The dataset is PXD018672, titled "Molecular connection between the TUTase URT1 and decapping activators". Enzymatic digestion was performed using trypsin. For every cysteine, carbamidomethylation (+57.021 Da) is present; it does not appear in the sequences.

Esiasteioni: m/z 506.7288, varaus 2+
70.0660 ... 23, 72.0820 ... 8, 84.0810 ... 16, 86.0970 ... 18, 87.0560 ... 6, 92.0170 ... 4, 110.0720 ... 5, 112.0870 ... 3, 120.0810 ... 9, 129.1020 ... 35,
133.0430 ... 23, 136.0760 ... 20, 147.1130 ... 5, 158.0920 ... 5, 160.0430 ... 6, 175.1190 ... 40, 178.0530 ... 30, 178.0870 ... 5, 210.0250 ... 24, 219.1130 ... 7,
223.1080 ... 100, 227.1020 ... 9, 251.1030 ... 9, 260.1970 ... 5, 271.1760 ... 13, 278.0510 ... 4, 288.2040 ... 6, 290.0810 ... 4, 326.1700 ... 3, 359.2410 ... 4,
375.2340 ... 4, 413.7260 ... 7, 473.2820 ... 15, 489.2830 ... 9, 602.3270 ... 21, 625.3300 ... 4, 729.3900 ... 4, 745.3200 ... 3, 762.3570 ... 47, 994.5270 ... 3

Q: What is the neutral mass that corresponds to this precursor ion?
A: Result 1011.443 Da; calc: (m/z − 1.00728) × 2.

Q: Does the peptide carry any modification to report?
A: No, nothing to report.

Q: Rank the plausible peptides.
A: SYCENALR
ID confidence: 99%

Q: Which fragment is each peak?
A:
m/z 223.11: a2+
m/z 762.36: y6+
m/z 175.12: y1+
m/z 133.04: Imm-C(cam)
m/z 602.33: y5+
m/z 136.08: Imm-Y
m/z 86.10: Imm-L/I
m/z 473.28: y4+
m/z 271.18: y2-NH3+
m/z 251.10: b2+
m/z 288.20: y2+
m/z 87.06: Imm-N
m/z 158.09: y1-NH3+
m/z 359.24: y3+
m/z 290.08: internal CE
m/z 112.09: Imm-R-NH3